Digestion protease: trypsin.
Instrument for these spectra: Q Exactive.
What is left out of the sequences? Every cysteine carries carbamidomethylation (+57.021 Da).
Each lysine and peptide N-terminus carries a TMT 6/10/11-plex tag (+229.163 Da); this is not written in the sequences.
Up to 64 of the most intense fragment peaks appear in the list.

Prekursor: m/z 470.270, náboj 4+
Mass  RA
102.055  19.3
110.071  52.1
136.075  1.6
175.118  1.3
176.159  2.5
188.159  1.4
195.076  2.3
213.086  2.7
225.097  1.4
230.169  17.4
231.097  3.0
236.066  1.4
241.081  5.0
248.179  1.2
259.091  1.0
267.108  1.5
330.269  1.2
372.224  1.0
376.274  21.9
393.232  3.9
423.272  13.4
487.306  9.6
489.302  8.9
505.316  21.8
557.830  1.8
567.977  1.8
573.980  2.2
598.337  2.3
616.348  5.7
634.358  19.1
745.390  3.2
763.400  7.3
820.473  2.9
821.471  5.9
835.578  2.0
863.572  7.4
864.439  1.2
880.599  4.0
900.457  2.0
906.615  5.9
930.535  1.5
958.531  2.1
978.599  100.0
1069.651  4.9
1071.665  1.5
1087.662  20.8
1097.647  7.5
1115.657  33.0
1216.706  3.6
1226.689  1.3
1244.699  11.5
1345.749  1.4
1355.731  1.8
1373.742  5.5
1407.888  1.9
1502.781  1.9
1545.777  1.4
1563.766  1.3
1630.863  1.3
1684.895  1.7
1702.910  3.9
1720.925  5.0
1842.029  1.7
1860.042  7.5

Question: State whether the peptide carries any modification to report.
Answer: Negative.

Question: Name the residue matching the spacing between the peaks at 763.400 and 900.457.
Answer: The match is histidine (H): gap 137.057, residue mass 137.059.

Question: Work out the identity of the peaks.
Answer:
  978.60 b4+
  110.07 imm H
  1115.66 b5+
  376.27 y1+
  505.32 y2+
  1087.66 a5+
  102.06 imm E
  634.36 y3+
  230.17 cleaved tag
  1244.70 b6+
  487.31 y2-H2O+
  1097.65 b5-H2O+
  863.57 b3+
  763.40 y4+
  616.35 y3-H2O+
  1373.74 b7+
  241.08 int(EE-H2O)
  393.23 b1+
  1216.71 a6+
  745.39 y4-H2O+
  231.10 int(EE-CO)
  900.46 y5+
  835.58 a3+
  1502.78 b8+
  1355.73 b7-H2O+
  136.08 imm Y
  267.11 int(HE)
  1345.75 a7+
  1226.69 b6-H2O+
  259.09 int(EE)

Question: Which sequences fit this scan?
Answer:
#1 YLKDHEEEK | confident

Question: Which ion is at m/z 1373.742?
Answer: The peak at m/z 1373.742 is assigned to b7+, which represents the first 7 residues (YLKDHEE), charge 1+.

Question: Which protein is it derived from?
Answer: CS domain-containing protein (NEMVEDRAFT_v1g245344, A7SHP9), residues 212 to 220.

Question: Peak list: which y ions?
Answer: y1, y2, y3, y4 and y5.

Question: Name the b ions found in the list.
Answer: b1, b3, b4, b5, b6, b7 and b8.